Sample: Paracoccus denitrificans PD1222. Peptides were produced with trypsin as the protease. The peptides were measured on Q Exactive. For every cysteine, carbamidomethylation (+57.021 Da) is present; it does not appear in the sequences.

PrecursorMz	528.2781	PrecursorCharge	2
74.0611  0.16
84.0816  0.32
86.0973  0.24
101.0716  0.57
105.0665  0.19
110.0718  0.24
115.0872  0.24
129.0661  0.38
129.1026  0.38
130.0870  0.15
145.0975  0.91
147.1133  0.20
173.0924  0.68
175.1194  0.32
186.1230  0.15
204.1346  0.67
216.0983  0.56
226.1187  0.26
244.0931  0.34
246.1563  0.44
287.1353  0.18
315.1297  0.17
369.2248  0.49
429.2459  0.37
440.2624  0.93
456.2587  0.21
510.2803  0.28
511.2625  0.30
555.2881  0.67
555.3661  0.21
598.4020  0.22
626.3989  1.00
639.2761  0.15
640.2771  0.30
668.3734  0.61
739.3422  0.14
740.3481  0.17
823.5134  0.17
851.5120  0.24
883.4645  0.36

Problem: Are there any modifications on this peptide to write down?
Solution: None.

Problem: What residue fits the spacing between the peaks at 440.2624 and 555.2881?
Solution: For a gap of 115.0257, the match is aspartate (D), with residue mass 115.0269.

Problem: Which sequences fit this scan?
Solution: TASQLDAPPR (confidence 0.99)

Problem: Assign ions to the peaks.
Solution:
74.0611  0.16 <a1>
84.0816  0.32 <?>
86.0973  0.24 <immonium L/I>
101.0716  0.57 <immonium Q>
105.0665  0.19 <?>
110.0718  0.24 <?>
115.0872  0.24 <?>
129.0661  0.38 <?>
129.1026  0.38 <?>
130.0870  0.15 <?>
145.0975  0.91 <a2>
147.1133  0.20 <?>
173.0924  0.68 <b2>
175.1194  0.32 <y1>
186.1230  0.15 <?>
204.1346  0.67 <?>
216.0983  0.56 <?>
226.1187  0.26 <?>
244.0931  0.34 <?>
246.1563  0.44 <?>
287.1353  0.18 <int ASQ>
315.1297  0.17 <?>
369.2248  0.49 <y3>
429.2459  0.37 <?>
440.2624  0.93 <y4>
456.2587  0.21 <?>
510.2803  0.28 <?>
511.2625  0.30 <?>
555.2881  0.67 <y5>
555.3661  0.21 <?>
598.4020  0.22 <?>
626.3989  1.00 <?>
639.2761  0.15 <?>
640.2771  0.30 <?>
668.3734  0.61 <y6>
739.3422  0.14 <?>
740.3481  0.17 <?>
823.5134  0.17 <?>
851.5120  0.24 <?>
883.4645  0.36 <y8>

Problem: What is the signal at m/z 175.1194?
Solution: The signal at m/z 175.1194 corresponds to y1, namely the last residue (R), charge 1+.

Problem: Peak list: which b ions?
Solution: b2.

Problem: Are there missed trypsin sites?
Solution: No missed cleavages.